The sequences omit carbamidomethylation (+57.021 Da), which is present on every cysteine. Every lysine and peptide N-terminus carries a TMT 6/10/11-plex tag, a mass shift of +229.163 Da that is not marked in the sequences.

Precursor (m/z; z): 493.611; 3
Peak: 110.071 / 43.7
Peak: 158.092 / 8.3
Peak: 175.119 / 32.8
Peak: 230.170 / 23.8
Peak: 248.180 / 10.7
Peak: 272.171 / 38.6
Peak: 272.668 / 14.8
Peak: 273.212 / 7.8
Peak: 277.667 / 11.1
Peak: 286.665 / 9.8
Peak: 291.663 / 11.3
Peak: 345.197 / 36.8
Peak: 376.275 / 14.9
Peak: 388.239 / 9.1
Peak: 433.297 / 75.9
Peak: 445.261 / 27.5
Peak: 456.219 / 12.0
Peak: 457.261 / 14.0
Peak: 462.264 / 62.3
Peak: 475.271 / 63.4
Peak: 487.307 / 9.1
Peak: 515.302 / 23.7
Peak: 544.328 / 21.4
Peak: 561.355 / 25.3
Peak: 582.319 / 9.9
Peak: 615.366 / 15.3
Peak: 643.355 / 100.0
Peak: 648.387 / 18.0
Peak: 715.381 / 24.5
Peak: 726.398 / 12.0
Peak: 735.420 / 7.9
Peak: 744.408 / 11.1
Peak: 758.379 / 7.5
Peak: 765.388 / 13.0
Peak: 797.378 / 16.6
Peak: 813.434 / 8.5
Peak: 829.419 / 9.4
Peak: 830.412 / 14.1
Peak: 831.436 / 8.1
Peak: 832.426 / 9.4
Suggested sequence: ASSPATSSQGK
Probability correct: 99%
Formula: C56[13C]8H109N15[15N]2O22; Share of listed intensity explained: 51%; Protein's organism: Mus musculus; Order not shown by the fragments: A1-S2, P4-A5
What each peak is: [(643.355, "b5"), (433.297, "y2"), (475.271, "b3"), (561.355, "y3"), (230.170, "tag ion"), (544.328, "y3-NH3"), (648.387, "y4"), (615.366, "a5"), (376.275, "y1"), (272.668, "y3-NH3++"), (457.261, "b3-H2O"), (726.398, "b6-H2O"), (744.408, "b6"), (388.239, "b2"), (813.434, "b7-H2O"), (831.436, "b7"), (735.420, "y5"), (273.212, "a1")]

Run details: Source species: Mus musculus. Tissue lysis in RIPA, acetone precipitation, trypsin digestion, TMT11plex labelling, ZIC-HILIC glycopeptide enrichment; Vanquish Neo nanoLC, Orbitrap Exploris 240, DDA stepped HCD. Proteolysis was carried out with trypsin. Instrument used: Orbitrap Exploris 240. Fragmentation used: HCD.